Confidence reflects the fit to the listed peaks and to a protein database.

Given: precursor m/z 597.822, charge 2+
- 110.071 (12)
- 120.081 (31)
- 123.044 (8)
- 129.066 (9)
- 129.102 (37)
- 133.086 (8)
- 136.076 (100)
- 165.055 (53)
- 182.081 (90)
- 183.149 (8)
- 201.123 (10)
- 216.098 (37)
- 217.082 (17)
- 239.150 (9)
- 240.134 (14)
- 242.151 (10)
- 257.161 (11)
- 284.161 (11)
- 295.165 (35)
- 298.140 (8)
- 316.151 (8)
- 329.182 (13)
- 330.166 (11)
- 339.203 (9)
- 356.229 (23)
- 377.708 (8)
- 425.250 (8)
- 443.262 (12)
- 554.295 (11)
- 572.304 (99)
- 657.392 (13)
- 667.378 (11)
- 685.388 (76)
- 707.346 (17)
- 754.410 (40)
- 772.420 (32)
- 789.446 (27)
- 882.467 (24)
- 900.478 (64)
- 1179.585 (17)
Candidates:
#1 KQVSELSQLY | 0.99
Molecular formula: C53H87N13O18
Intensity explained: 77%
Cleavages seen: 8 of 9
Order not shown by the fragments: K1-Q2
Peaks accounted for: 182.081 [y1+], 295.165 [y2+], 257.161 [b2+], 356.229 [b3+], 443.262 [b4+], 572.304 [b5+], 685.388 [b6+], 772.420 [b7+], 900.478 [b8+], 239.150 [b2-H2O+], 240.134 [b2-NH3+], 339.203 [b3-NH3+], 425.250 [b4-H2O+], 554.295 [b5-H2O+], 667.378 [b6-H2O+], 754.410 [b7-H2O+], 377.708 [b7-H2O++], 882.467 [b8-H2O+], 657.392 [a6+], 201.123 [int LS], 216.098 [int SQ], 217.082 [int SE], 242.151 [int QL], 298.140 [int VSE-H2O], 316.151 [int VSE], 329.182 [int LSQ], 330.166 [int SEL], 136.076 [imm(Y)]

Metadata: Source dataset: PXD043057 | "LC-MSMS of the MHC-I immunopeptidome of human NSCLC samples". Species: Homo sapiens. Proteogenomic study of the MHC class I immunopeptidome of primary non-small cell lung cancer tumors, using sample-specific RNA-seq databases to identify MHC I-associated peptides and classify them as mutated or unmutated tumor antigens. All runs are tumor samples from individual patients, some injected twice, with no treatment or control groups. Sample preparation did not include digestion with a protease. Analysis was carried out on orbitrap.